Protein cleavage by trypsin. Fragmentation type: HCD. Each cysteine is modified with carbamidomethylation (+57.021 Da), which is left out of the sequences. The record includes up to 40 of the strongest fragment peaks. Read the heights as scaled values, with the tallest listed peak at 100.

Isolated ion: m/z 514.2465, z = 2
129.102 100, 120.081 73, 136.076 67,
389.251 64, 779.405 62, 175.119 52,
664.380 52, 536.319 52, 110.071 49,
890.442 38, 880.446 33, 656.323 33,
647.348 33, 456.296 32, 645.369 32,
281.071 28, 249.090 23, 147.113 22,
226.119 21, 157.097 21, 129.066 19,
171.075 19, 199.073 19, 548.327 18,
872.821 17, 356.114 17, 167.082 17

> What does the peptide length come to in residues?
It contains 8 residues.

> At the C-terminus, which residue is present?
Arginine, written R.

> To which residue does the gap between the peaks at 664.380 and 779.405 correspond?
Taking the difference yields 115.025, in agreement with aspartate (D), residue mass 115.027.

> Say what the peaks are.
120.081: imm(F), 175.119: y1+, 249.090: b2+, 389.251: y3+, 536.319: y4+, 647.348: y5-NH3+, 664.380: y5+, 779.405: y6+, 880.446: y7+

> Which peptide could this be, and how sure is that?
#1 M(+15.99)TDQFTIR (almost certain)

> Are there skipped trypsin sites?
Count: 0.

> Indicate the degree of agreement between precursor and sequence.
The deviation from the calculated m/z of 514.2475 is -1.9 ppm.